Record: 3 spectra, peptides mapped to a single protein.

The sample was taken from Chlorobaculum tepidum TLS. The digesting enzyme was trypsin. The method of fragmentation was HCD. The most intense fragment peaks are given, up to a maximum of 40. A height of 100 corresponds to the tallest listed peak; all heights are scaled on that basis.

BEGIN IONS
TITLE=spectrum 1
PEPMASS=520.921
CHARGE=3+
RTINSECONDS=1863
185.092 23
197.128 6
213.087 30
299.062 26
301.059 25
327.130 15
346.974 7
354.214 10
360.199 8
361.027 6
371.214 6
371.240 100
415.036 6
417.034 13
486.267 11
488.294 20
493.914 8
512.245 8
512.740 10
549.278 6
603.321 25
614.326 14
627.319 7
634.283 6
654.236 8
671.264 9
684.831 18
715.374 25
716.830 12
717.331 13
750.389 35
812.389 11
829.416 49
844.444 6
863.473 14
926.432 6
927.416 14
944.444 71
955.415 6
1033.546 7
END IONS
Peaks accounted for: 360.199 y3, 488.294 y4, 603.321 y5, 750.389 y6, 863.473 y7, 549.278 y9^2+, 716.830 y12^2+, 1033.546 y9-64, 684.831 y12-64^2+, 634.283 b6-64, 717.331 y12^2+ 13C
Peptide: KDGYSM(ox)IFDKNAR (high)

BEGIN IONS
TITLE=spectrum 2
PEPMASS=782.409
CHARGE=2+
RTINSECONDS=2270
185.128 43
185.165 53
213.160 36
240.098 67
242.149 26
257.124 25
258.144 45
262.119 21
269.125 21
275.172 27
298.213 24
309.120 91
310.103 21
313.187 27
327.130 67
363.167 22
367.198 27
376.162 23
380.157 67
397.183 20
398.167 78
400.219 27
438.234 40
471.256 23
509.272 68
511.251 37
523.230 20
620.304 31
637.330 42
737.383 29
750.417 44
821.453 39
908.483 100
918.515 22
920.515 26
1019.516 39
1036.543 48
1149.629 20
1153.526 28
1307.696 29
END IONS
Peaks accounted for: 275.172 y2, 438.234 y3, 509.272 y4, 637.330 y5, 750.417 y6, 821.453 y7, 908.483 y8, 1036.543 y9, 1149.629 y10, 1307.696 y12, 257.124 b2, 258.144 y2-17, 620.304 y5-17, 1019.516 y9-17, 240.098 b2-17, 327.130 b3-17, 397.183 b4-18, 398.167 b4-17, 511.251 b5-17, 185.128 internal-AL, 242.149 internal-LQ, 313.187 internal-ALQ, 363.167 internal-QAY, 400.219 internal-QSAL
Peptide: QQSALQSAIQAYQK (high)

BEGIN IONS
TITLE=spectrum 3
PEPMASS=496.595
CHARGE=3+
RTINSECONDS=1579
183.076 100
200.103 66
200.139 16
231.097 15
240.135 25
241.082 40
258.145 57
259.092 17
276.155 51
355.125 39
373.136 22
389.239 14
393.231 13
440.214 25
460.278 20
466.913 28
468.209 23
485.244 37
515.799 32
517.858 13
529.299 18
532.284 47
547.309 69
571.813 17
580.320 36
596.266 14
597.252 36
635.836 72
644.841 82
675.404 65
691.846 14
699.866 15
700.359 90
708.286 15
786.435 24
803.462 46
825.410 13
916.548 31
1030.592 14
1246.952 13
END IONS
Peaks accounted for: 276.155 y2, 389.239 y3, 460.278 y4, 547.309 y5, 675.404 y6, 803.462 y7, 916.548 y8, 1030.592 y9, 515.799 y9^2+, 580.320 y10^2+, 644.841 y11^2+, 200.103 b2, 258.145 y2-18, 529.299 y5-18, 786.435 y7-17, 393.231 y7-18^2+, 635.836 y11-18^2+, 699.866 y12-18^2+, 700.359 y12-17^2+, 183.076 b2-17, 231.097 internal-EE-28, 241.082 internal-EE-18, 259.092 internal-EE, 355.125 internal-EEN-18, 373.136 internal-EEN
Peptide: AQEENLQKSALEK (high)

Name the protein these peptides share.
Outer membrane protein OmpH (ompH, Q8KFR8).

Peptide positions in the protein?
QQSALQSAIQAYQK (83-96), AQEENLQKSALEK (110-122), KDGYSMIFDKNAR (151-163).

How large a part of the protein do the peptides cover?
Of 183 residues, they cover 40 (22%).